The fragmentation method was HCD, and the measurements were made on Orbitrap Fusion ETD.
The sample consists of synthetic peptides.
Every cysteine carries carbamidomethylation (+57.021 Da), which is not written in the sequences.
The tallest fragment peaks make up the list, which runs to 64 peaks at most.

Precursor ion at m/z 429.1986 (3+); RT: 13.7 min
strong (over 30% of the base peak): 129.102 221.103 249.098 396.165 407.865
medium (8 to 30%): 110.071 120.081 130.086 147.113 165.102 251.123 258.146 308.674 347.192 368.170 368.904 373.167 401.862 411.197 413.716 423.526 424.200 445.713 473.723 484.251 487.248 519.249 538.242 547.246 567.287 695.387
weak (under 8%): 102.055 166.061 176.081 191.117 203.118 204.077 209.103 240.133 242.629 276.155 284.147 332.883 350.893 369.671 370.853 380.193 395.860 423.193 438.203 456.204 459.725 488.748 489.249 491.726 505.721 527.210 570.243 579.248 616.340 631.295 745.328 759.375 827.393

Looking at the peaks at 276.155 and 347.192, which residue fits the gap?
A gap of 71.037 fits alanine (A), residue mass 71.037.

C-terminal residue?
Lysine, symbol K.

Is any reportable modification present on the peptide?
Yep: cyclisation to pyroglutamate on the N-terminus and oxidation on M6.

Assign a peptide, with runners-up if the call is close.
(-17.03)-QHFMKM(+15.99)HAEK
Confidence: firm, 99%

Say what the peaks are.
147.113: y1 +K, 276.155: y2 +E, 347.192: y3 +A, 484.251: y4 +H, 242.629: y4 2+, 631.295: y5 +M(+15.99), 759.375: y6 +K, 380.193: y6 2+, 445.713: y7 2+ +M, 519.249: y8 2+ +F, 249.098: b2 +(-17.03)-QH, 396.165: b3 +F, 527.210: b4 +M, 505.721: b8 2+, 570.243: b9 2+ +E, 129.102: y1-H2O, 130.086: y1-NH3, 258.146: y2-H2O, 567.287: y5-CH4SO, 695.387: y6-CH4SO, 413.716: y7-CH4SO 2+, 487.248: y8-CH4SO 2+, 221.103: a2, 368.170: a3, 407.865: parent-CH4SO 3+, 423.193: parent-H2O 3+, 423.526: parent-NH3 3+, 209.103: internal-HA, 102.055: imm(E), 110.071: imm(H), 120.081: imm(F)

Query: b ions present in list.
b2, b3, b4, b8 and b9.

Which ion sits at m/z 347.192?
m/z: 347.192 | Ion: y3 | Description: the last 3 residues (AEK), charge 1+

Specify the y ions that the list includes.
y1, y2, y3, y4, y5, y6, y7 and y8.